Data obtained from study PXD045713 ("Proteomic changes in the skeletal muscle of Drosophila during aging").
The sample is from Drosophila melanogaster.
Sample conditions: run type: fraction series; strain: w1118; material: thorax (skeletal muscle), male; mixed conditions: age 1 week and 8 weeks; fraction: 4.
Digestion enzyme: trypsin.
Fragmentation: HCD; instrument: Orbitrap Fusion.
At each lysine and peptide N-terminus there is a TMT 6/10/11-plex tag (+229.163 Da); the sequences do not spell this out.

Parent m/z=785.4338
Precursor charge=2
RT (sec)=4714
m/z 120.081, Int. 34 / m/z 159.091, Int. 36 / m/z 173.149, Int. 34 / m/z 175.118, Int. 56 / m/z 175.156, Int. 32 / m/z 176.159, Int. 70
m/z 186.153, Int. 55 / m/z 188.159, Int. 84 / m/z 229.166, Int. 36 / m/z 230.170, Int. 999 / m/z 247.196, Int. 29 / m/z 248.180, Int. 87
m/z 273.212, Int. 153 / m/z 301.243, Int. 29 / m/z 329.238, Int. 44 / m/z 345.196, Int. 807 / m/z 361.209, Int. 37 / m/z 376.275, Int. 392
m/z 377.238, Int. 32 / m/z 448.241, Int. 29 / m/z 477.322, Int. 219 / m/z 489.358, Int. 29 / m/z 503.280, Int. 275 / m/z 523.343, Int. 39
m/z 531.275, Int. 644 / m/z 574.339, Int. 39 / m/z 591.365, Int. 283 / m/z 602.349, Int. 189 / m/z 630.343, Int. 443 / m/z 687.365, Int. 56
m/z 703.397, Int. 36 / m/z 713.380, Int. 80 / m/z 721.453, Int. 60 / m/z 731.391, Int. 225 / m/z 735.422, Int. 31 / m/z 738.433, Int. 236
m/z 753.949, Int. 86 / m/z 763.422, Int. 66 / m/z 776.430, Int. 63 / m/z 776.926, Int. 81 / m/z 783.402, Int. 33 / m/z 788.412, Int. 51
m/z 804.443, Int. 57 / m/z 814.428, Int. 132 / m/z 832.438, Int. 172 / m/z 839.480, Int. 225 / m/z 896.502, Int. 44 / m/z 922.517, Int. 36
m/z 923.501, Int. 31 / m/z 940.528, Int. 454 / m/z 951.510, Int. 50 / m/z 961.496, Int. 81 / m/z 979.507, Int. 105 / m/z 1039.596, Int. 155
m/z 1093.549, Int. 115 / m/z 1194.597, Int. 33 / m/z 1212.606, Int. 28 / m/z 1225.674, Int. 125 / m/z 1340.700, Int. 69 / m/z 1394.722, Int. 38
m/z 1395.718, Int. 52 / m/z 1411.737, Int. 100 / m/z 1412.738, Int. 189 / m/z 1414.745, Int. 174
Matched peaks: 376.275 y_1 +K | 477.322 y_2 +T | 591.365 y_3 +N | 738.433 y_4 +F | 839.480 y_5 +T | 940.528 y_6 +T | 1039.596 y_7 +V | 1225.674 y_8 +W | 345.196 b_1 +D | 531.275 b_2 +W | 630.343 b_3 +V | 731.391 b_4 +T | 832.438 b_5 +T | 979.507 b_6 +F | 1093.549 b_7 +N | 1194.597 b_8 +T | 574.339 y_3-NH3 | 361.209 y_4-NH3++ | 922.517 y_6-H2O | 923.501 y_6-NH3 | 713.380 b_4-H2O | 814.428 b_5-H2O | 961.496 b_6-H2O | 503.280 a_2 | 602.349 a_3 | 703.397 a_4 | 804.443 a_5 | 951.510 a_6 | 776.430 precursor-H2O++ | 776.926 precursor-NH3++ | 120.081 Imm-F | 159.091 Imm-W | 230.170 cleaved tag
Leading candidate: DWVTTFNTK
How sure: firm, 99%
Modified residues: only the fixed ones; Chemical formula: C67[13C]8H114N14[15N]2O20; Mass error: -4.7 ppm; Bond coverage: 8 of 8; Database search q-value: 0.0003; Observed mass: 1568.853 Da; Order taken from the database: none